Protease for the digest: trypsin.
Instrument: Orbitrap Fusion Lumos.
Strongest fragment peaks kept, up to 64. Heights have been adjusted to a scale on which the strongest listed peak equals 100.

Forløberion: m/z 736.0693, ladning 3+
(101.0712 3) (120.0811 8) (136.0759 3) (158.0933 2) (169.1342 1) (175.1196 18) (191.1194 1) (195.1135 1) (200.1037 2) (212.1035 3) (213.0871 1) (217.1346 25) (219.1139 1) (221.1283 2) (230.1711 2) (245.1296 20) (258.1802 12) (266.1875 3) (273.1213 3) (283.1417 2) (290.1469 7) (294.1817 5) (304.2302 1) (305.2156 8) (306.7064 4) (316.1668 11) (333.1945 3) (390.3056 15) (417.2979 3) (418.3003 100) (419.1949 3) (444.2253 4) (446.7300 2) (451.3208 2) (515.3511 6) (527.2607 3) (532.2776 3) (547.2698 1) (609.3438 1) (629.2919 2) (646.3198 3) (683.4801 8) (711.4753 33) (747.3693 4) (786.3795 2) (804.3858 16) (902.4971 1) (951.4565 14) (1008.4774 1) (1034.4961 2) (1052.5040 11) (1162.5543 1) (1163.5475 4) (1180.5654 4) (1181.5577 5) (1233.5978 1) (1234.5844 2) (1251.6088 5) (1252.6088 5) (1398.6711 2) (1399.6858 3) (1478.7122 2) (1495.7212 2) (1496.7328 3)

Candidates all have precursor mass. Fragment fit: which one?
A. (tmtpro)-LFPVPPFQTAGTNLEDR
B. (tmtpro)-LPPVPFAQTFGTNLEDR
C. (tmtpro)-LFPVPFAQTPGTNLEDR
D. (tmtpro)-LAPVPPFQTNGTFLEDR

Answer: B
Matching b and y ions: 9 for A, 16 for B, 8 for C and 8 for D.

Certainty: near certain, 99%
Peak identities: b1 (418.3003), b4 (711.4753), int PF-CO (217.1346), int PF (245.1296), y1 (175.1196), y7 (804.3858), a1 (390.3056), y8 (951.4565), int PFA (316.1668), y9 (1052.5040), cleaved tag (305.2156), a4 (683.4801), immonium F (120.0811), y2 (290.1469), b2 (515.3511), y11 M+1 (1252.6088), y11 (1251.6088), int PPV (294.1817), int PFAQ (444.2253), y10-NH3 (1163.5475), y6 (747.3693), y10 (1180.5654), y13 M+1 (1496.7328), y5 (646.3198), y3 (419.1949), y12 M+1 (1399.6858), y4 (532.2776), immonium Q (101.0712), y2-NH3 (273.1213), int AQ (200.1037), y12 (1398.6711), y11-NH3 (1234.5844), y5-NH3 (629.2919), y13 (1495.7212), y9-H2O (1034.4961), y1-NH3 (158.0933), y7-H2O (786.3795), y10-H2O (1162.5543), int PP (195.1135), y11-H2O (1233.5978), int FA-CO (191.1194), int FA (219.1139), int PPVPFA (609.3438)